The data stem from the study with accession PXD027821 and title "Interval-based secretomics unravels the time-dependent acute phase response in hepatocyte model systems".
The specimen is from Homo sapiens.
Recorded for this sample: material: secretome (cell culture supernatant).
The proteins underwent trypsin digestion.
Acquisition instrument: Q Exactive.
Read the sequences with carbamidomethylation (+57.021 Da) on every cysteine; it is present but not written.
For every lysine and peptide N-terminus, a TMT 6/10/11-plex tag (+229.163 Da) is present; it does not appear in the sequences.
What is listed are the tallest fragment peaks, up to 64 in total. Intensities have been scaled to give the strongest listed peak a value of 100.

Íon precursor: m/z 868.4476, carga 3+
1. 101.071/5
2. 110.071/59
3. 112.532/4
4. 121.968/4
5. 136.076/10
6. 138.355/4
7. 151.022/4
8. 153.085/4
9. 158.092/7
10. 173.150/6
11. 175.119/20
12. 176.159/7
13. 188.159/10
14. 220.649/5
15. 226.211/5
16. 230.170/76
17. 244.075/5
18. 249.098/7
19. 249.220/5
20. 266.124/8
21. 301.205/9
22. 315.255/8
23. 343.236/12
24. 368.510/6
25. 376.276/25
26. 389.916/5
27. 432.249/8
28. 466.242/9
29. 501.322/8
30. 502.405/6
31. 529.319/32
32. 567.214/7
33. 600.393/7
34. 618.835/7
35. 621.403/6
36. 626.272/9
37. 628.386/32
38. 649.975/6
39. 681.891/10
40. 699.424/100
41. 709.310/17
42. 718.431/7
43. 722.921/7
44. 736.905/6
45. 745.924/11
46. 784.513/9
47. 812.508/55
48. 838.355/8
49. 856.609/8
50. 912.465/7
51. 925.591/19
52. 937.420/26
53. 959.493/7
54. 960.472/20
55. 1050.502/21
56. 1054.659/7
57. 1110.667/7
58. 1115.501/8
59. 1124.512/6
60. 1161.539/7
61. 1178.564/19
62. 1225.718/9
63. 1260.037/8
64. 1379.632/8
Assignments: imm Q (101.071); imm H (110.071); imm Y (136.076); y1-NH3 (158.092); y1 (175.119); whole tag (230.170); internal-HQ (266.124); y3 (466.242); a3 (501.322); b3 (529.319); a4 (600.393); y4 (626.272); b4 (628.386); b5 (699.424); y5-CH4SO (709.310); b12-NH3 2+ (736.905); a6 (784.513); b6 (812.508); y6-CH4SO (838.355); b7 (925.591); y7-CH4SO (937.420); y8-CH4SO (1050.502); b9 (1110.667); y9-CH4SO (1178.564); y10 (1379.632)
Match: LGEVALLQGNHQIVEM(ox)CYQR
Probability: 0.99
Mods: oxidation on M16
Elemental formula: C109[13C]4H184N31[15N]O34S2
Precursor mass error: +0.4 ppm
Share of listed intensity explained: 66%
Bond coverage: 10 of 19
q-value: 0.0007
Order taken from the database: L1-E3, Q8-G9, H11-M16, Y18-Q19